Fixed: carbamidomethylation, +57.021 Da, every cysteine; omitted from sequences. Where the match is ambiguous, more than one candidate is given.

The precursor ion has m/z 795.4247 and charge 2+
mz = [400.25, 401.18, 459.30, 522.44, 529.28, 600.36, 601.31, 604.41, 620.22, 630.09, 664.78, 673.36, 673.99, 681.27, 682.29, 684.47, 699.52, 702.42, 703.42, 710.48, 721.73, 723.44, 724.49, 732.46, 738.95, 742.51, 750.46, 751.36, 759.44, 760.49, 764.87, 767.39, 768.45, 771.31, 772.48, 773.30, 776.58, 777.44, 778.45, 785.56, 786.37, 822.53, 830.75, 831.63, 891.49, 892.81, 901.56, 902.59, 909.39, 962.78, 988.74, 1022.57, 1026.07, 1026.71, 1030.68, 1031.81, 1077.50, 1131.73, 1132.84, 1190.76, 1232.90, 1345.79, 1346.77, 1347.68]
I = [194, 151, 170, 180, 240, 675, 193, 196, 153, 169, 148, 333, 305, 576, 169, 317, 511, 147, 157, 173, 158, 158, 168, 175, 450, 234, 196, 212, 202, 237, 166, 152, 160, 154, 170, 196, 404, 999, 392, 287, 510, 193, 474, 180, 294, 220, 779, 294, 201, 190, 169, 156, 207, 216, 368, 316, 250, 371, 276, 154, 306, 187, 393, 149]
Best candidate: LMLTTEAMVAERPK [0.99]
Elemental formula: C68H120N18O21S2 | Calculated mass: 1588.8317 Da | Precursor error: +2.0 ppm | Share of listed intensity explained: 46% | Bonds covered: 12 of 13 | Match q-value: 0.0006 | From protein: Chaperonin GroEL 2 (groEL2, Q1D2S1) | Protein's organism: Myxococcus xanthus | Neutral mass: 1588.835 Da | Specificity: one end was not made by the enzyme | Stretches of unproven order: P13-K14
Assignments: [(400.25, "y3"), (459.30, "b4"), (529.28, "y4"), (600.36, "y5"), (601.31, "y5 iso1"), (673.36, "y12 2+"), (699.52, "y6"), (738.95, "y13 2+"), (742.51, "b7-H2O"), (760.49, "b7"), (786.37, "p-H2O 2+"), (830.75, "y7"), (831.63, "y7 iso1"), (891.49, "b8"), (901.56, "y8"), (902.59, "y8 iso1"), (1030.68, "y9"), (1131.73, "y10"), (1132.84, "y10 iso1"), (1190.76, "b11"), (1232.90, "y11"), (1345.79, "y12"), (1346.77, "b12"), (1347.68, "b12 iso1")]

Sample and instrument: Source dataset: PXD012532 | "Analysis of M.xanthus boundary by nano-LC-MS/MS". Species sampled: Myxococcus xanthus DK 1622. The sample: strain: DK1622; material: colony cells from interaction zone; medium: CTT agar (1.5%); pairing: wild type with wild type (non-boundary); genotype: wild type. Proteins were subjected to digestion with trypsin. These are CID spectra acquired on LTQ Orbitrap Velos. Fragment tolerance: 0.5 m/z.